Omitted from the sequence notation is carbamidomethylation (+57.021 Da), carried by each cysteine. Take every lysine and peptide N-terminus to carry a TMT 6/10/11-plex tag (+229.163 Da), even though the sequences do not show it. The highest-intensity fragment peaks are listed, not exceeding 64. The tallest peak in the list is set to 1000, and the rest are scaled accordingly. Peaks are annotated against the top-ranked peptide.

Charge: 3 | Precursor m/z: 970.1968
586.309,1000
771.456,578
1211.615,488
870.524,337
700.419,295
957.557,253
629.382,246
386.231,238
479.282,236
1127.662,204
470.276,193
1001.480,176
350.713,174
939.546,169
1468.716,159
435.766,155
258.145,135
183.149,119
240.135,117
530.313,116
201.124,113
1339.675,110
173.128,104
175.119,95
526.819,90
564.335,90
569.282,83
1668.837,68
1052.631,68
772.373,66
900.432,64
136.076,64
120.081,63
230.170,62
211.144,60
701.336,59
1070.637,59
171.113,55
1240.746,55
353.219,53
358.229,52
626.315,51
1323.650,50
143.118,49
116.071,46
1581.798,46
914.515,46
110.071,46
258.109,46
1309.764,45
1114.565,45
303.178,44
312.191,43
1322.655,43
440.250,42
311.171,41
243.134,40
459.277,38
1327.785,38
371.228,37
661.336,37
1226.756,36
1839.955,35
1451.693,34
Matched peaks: 175.119 is y1; 303.178 is y2; 586.309 is y4; 701.336 is y5; 772.373 is y6; 900.432 is y7; 1001.480 is y8; 1114.565 is y9; 1211.615 is y10; 1339.675 is y11; 1468.716 is y12; 1581.798 is y13; 1668.837 is y14; 358.229 is b1; 459.277 is b2; 530.313 is b3; 629.382 is b4; 700.419 is b5; 771.456 is b6; 870.524 is b7; 957.557 is b8; 1070.637 is b9; 1127.662 is b10; 1240.746 is b11; 1327.785 is b12; 569.282 is y4-NH3; 1322.655 is y11-NH3; 661.336 is y11-H2O^2+; 1451.693 is y12-NH3; 939.546 is b8-H2O; 1052.631 is b9-H2O; 1309.764 is b12-H2O; 143.118 is internal-AV-CO; 171.113 is internal-AV; 173.128 is internal-SL-CO; 183.149 is internal-PI-CO; 201.124 is internal-SL; 211.144 is internal-PI; 240.135 is internal-AVS-H2O; 243.134 is internal-IE; 258.109 is internal-EQ; 258.145 is internal-AVS; 312.191 is internal-PIT; 371.228 is internal-AVSL; 440.250 is internal-QPIT; 626.315 is internal-PITQAD; 230.170 is cleaved tag; 1323.650 is y11-NH3 isotope
Best match: QTAVAAVSLGLSIEQPITQADPWQR [99%]
Modified residues: only the fixed ones | Calculated monoisotopic mass: 2907.5657 Da | Precursor mass error: +1.0 ppm | Share of listed intensity explained: 80% | Bonds covered: 23 of 24 | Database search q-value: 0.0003 | Neutral mass: 2907.569 Da

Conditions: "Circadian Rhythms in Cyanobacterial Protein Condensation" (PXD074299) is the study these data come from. The sample comes from Synechococcus elongatus PCC 7942 = FACHB-805. Digestion enzyme: trypsin. Mass spectrometer Orbitrap Fusion Lumos, fragmentation HCD.